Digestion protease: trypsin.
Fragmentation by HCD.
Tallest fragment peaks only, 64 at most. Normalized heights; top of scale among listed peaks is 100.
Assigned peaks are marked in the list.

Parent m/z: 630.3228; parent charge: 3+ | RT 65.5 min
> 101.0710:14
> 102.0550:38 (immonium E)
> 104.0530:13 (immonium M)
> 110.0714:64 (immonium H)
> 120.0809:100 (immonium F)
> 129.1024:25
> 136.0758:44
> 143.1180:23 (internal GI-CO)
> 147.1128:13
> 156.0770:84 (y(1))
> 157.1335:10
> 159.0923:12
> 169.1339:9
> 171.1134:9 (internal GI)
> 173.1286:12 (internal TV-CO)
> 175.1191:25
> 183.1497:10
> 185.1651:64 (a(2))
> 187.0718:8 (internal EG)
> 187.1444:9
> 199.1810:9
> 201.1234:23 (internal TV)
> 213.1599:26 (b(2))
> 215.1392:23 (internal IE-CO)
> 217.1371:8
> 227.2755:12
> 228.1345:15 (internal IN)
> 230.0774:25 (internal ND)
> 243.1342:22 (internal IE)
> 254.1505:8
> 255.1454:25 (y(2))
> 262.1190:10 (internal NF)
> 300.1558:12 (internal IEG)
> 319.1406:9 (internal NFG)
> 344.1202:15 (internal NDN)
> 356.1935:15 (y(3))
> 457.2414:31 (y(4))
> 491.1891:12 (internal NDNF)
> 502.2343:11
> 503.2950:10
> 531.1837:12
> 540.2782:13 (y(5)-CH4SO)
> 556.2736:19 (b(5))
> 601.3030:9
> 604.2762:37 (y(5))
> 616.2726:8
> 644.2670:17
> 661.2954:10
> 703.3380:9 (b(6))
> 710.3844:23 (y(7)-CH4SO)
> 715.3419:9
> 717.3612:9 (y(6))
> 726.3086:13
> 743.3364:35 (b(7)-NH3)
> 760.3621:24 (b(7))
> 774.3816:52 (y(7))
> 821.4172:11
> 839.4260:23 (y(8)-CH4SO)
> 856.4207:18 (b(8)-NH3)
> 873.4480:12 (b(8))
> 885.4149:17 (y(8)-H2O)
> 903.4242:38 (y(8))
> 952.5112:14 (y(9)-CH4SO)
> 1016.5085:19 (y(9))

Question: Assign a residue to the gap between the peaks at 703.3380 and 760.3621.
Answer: The gap is 57.0241, which matches glycine (G), residue mass 57.0215.

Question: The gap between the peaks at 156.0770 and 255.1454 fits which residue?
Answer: The residue mass of valine (V) is 99.0684, which matches the gap of 99.0684.

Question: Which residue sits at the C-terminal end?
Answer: Histidine (H)

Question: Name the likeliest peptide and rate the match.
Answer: VINDNFGIIEGLM(ox)TTVH (confidence 0.99)

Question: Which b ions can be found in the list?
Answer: b2, b5, b6, b7 and b8.

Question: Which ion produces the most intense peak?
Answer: Identity of m/z 120.0809: immonium F - the immonium ion of phenylalanine.

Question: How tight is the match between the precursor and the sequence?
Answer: Theoretical m/z 630.3206; mass error +3.4 ppm.

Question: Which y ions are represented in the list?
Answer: y1, y2, y3, y4, y5, y6, y7, y8 and y9.